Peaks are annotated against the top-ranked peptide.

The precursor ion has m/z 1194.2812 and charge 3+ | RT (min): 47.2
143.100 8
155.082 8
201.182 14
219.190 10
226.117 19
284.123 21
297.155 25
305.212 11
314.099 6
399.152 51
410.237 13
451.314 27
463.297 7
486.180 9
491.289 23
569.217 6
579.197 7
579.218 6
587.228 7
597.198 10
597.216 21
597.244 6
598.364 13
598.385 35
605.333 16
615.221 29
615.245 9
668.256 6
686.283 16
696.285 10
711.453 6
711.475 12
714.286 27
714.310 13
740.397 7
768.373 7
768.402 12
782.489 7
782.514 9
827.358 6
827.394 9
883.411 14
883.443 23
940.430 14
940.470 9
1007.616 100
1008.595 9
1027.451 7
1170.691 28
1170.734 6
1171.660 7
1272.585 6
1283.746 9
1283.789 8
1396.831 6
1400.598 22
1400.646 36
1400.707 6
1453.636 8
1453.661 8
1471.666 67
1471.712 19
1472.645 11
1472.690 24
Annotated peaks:
m/z 1007.616: y6
m/z 1471.666: b11
m/z 399.152: internal PGED
m/z 1400.646: b10
m/z 598.385: y2
m/z 615.221: internal PGEDSE
m/z 1170.691: y7
m/z 451.314: y1
m/z 297.155: internal QAP
m/z 491.289: b1
m/z 284.123: internal PGE
m/z 226.117: internal PQ
m/z 605.333: b2
m/z 940.430: b5
m/z 883.411: b4
m/z 410.237: internal PQAI
m/z 711.475: y3
m/z 768.402: b3
m/z 305.212: intact tag
m/z 782.514: y4
m/z 486.180: internal PGEDS
m/z 1283.746: y8
m/z 155.082: internal PG
m/z 1453.661: b11-H2O
m/z 463.297: a1
m/z 740.397: a3
m/z 1396.831: y9
m/z 1272.585: b9
Possible peptides:
1) [+304.2054]-WNYDGSSTGQAPGEDSEVILYPQAIFK[+304.2054] (very high, 99%)
Modifications: an iTRAQ 8-plex tag on the N-terminus and an iTRAQ 8-plex tag on K27; Chemical formula: C148[13C]14H242N38[15N]2O51; Calculated mass: 3579.7983 Da; Error: +6.6 ppm; Intensity explained: 62%; Bonds covered: 16 of 26; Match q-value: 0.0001; Order not fixed by the main ion series: S6-G9, P12-V18, P22-Q23

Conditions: The biological material was derived from Arachis hypogaea. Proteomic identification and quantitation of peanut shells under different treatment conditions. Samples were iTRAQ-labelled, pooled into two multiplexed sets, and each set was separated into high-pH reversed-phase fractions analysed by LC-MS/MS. Sample conditions: run type: fraction series; material: shell; extract: high-pH reversed-phase peptide fraction; itraq channels: mixed treatment conditions. Proteins were cut into peptides with trypsin. Note that the instrument was TripleTOF 5600.